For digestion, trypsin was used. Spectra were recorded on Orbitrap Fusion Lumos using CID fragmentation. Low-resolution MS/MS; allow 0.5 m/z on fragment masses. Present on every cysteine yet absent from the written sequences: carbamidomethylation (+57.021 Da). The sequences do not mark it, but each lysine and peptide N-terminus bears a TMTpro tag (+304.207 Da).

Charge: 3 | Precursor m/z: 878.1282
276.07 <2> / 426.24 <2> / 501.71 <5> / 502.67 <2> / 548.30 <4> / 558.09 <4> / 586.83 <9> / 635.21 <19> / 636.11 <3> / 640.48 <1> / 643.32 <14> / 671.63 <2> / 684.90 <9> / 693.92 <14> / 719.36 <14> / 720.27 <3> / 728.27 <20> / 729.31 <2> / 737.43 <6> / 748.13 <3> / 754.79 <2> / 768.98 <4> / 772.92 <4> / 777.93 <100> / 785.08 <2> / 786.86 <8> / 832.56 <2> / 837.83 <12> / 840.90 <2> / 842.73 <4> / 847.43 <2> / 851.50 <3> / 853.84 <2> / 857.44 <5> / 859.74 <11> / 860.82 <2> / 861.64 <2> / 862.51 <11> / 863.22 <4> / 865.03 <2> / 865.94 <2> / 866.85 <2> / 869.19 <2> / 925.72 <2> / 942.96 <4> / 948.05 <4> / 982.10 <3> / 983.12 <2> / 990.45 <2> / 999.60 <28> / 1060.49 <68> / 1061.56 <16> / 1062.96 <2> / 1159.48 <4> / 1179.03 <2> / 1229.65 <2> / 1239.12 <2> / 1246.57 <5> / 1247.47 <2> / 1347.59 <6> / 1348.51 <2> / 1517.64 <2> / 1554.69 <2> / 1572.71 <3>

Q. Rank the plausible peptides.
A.
1. VVHCSDLGLTSVPTNIPFDTR [0.99]

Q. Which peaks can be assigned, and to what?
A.
276.07	y2
635.21	y5
862.51	y7
1060.49	y9
1159.48	y10
1246.57	y11
1347.59	y12
501.71	b6^2
586.83	b8^2
643.32	b9^2
693.92	b10^2
737.43	b11^2
1572.71	b12
786.86	b12^2
942.96	b15^2
999.60	b16^2
1179.03	b19^2
684.90	b10-H2O^2
728.27	b11-H2O^2
777.93	b12-H2O^2
990.45	b16-H2O^2
636.11	y5 M+1
1061.56	y9 M+1
1247.47	y11 M+1
1348.51	y12 M+1

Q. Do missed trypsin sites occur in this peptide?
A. Zero missed sites.